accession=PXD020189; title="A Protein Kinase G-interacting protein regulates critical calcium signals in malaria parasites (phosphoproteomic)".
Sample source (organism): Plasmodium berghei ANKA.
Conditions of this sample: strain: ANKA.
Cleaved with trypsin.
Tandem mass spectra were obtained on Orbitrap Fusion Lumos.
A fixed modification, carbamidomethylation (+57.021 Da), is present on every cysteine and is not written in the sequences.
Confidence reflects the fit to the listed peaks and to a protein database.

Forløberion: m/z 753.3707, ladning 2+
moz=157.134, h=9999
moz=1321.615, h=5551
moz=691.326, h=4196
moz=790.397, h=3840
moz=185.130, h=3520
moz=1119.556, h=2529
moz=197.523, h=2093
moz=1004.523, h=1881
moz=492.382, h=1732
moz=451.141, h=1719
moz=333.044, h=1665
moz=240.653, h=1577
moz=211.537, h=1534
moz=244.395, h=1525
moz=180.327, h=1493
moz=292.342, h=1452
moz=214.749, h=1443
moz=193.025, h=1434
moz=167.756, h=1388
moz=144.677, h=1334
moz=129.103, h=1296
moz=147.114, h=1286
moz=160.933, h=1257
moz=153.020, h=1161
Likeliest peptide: AISDDTIVSDIDNK
Probability: 0.90
Theoretical neutral mass: 1504.7257 Da; Backbone bonds with an ion: 6 of 13; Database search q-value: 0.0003; Protein match: Uncharacterized protein (PBANKA_1454600, A0A509AR89); Residues: 572-585; Organism: Plasmodium berghei; Residues whose order the peaks leave open: A1-I2, S3-D4, T6-I7, S9-N13
Peak assignments: 147.114 -> y1; 691.326 -> y6; 790.397 -> y7; 1004.523 -> y9; 1119.556 -> y10; 1321.615 -> y12; 185.130 -> b2; 129.103 -> y1-H2O; 157.134 -> a2